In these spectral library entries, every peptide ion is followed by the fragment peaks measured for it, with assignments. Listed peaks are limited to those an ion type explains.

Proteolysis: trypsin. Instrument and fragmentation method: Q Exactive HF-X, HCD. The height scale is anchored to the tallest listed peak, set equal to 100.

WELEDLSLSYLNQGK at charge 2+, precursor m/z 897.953
129.1039 10 y1-H2O
136.0774 9 immonium Y
147.1147 8 y1
159.0937 45 immonium W
204.1369 17 y2
215.1421 8 int EL-CO
243.1136 7 int NQ
243.1375 13 int EL
245.0787 8 int ED
288.1375 33 a2
315.1683 7 y3-NH3
316.1328 100 b2
332.1965 15 y3
358.1663 20 int LED
429.2171 29 b3
446.2419 35 y4
558.2655 9 b4
559.3308 25 y5
673.2915 9 b5
722.3917 24 y6
809.4245 49 y7
922.5088 27 y8
992.5231 6 y9-NH3
1009.5439 56 y9
1122.6250 19 y10
1237.6570 23 y11
1366.7043 19 y12
1479.7864 20 y13
Confidence: fairly confident, 90%

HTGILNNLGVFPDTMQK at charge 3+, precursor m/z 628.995
110.0727 10 immonium H
120.0825 87 immonium F
129.1039 23 y1-H2O
130.0882 11 y1-NH3
147.1145 23 y1
258.1470 10 y2-NH3
275.1734 11 y2
314.1397 12 int PDT
360.1774 35 y6++
375.7025 26 b7++
409.2245 31 b4
432.2429 9 b8++
433.7126 16 y7++
460.7534 10 b9++
507.2653 30 y4
522.3086 22 b5
573.2382 12 int PDTMQ
636.3547 37 b6
719.3475 100 y6
732.3929 14 b7-H2O
750.3989 91 b7
866.4174 55 y7
903.4861 10 b9-NH3
920.5067 47 b9
1019.5745 18 b10
1022.5125 51 y9
Confidence: fairly confident, 90%

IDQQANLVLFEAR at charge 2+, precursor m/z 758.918
101.0726 50 immonium Q
120.0824 19 immonium F
175.1215 25 y1
201.1260 17 a2
229.1205 28 b2
244.0968 27 int DQ
246.1601 44 y2
257.1279 20 int QQ
357.1809 32 b3
372.1537 17 int DQQ
375.2029 32 y3
485.2415 15 b4
522.2743 50 y4
538.2679 19 b5-H2O
556.2780 13 b5
635.3608 91 y5
653.2980 11 b6-NH3
670.3221 12 b6
734.4297 81 y6
847.5156 36 y7
961.5587 98 y8
1032.5969 100 y9
1143.6340 13 y10-NH3
1160.6553 53 y10
Confidence: confident, 99%

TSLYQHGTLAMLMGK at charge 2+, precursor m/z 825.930
101.0723 9 immonium Q
104.0545 28 immonium M
110.0730 10 immonium H
129.1039 46 y1-H2O
130.0880 18 y1-NH3
136.0771 18 immonium Y
147.1145 34 y1
157.1354 19 int LA-CO
185.1306 11 int LA
186.1254 24 y2-H2O
189.0889 15 b2
204.1367 100 y2
284.1638 57 b3-H2O
292.1328 16 int YQ
302.1748 35 b3
335.1784 79 y3
437.2461 13 a4
448.2655 33 y4
465.2405 16 b4
527.7767 7 b10-H2O++
529.7839 24 y10++
536.7791 12 b10++
579.3083 20 y5
584.8099 13 y11-H2O++
585.3071 18 y11-NH3++
593.2993 12 b5
602.3027 8 b11++
650.3458 19 y6
675.3464 28 y12++
702.3635 16 a6
712.3425 8 b6-H2O
730.3588 19 b6
731.8879 13 y13++
732.3868 15 y13++ 13C
763.4354 9 y7
816.9223 21 precursor-H2O++
817.4233 23 precursor-NH3++
864.4738 11 y8
888.4294 12 b8
921.4984 66 y9
1001.5138 17 b9
1058.5597 72 y10
1072.5542 34 b10
1168.6022 7 y11-H2O
1169.5984 13 y11-NH3
1186.6147 19 y11
1203.5969 41 b11
1316.6815 28 b12
1349.6964 12 y12
1447.7208 12 b13
Confidence: confident, 99%